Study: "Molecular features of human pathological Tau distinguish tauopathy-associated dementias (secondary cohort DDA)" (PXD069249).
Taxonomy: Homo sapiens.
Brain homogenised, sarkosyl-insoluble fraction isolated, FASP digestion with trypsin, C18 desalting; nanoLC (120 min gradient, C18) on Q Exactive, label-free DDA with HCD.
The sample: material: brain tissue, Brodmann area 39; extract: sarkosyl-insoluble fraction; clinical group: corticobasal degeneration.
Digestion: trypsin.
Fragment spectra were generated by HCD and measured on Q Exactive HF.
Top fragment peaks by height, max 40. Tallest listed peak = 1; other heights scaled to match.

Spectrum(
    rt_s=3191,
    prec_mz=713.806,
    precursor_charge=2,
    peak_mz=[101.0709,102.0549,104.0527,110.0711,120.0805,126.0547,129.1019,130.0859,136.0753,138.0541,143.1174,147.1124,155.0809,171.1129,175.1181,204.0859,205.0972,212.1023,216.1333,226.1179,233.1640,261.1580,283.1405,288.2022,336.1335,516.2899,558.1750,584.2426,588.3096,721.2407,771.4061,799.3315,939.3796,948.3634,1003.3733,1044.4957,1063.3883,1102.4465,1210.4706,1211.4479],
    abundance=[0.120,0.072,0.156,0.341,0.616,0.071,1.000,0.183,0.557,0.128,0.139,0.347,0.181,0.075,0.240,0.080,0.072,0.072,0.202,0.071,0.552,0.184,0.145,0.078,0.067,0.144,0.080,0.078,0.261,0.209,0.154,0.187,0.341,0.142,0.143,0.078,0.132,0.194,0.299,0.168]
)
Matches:
1) LFYGM[Oxidation]SSEM[Oxidation]AMK (prob. 0.60)
2) LFYGM[Oxidation]SSEMAM[Oxidation]K (prob. 0.25)
Positional isomers that this scan does not fully resolve.
Protein's organism: Homo sapiens
Precursor neutral mass: 1425.597 Da
Marked peaks (first sequence):
immonium E 102.0549
immonium M 104.0527
immonium F 120.0805
y1-H2O 129.1019
y1-NH3 130.0859
immonium Y 136.0753
y1 147.1124
a2 233.1640
b2 261.1580
y7 799.3315
y9 1003.3733